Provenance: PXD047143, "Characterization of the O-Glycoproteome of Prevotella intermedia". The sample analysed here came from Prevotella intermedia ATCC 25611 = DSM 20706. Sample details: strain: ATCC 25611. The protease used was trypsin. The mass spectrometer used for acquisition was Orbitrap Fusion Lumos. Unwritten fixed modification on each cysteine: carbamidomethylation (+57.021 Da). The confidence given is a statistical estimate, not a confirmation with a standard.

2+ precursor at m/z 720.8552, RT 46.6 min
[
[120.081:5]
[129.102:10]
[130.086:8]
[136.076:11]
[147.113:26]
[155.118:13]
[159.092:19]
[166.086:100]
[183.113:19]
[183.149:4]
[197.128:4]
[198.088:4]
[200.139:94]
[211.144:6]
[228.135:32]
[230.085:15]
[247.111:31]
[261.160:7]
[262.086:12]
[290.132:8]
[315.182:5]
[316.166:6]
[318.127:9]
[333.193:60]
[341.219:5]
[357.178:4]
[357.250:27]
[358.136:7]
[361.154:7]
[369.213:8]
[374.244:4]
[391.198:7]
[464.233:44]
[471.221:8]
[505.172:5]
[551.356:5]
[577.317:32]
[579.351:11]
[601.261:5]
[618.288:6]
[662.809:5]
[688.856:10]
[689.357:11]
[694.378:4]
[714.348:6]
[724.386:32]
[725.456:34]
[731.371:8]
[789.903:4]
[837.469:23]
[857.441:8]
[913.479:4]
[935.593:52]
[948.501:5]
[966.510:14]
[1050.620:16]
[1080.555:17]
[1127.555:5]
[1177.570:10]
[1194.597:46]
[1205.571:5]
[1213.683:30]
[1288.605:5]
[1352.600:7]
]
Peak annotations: 147.113 y1 | 333.193 y2 | 464.233 y3 | 577.317 y4 | 724.386 y5 | 837.469 y6 | 966.510 y7 | 1080.555 y8 | 1194.597 y9 | 247.111 b2 | 361.154 b3 | 129.102 y1-18 | 130.086 y1-17 | 315.182 y2-18 | 316.166 y2-17 | 948.501 y7-18 | 1177.570 y9-17 | 662.809 y10-17(2+) | 183.113 b2-64 | 913.479 b8-64 | 688.856 precursor-64(2+) | 357.178 int(NEL) | 358.136 int(NNE) | 374.244 int(LFL) | 471.221 int(NNEL) | 505.172 int(M[Oxidation]NNE) | 120.081 imm. F | 159.092 imm. W | 689.357 precursor-64(2+) isotope
Best match: VM[Oxidation]NNELFLMWK (firm)
Monoisotopic mass: 1439.6941 Da
Share of listed intensity explained: 45%
Bonds covered: 9 of 10
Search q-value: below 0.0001
Observed mass: 1439.696 Da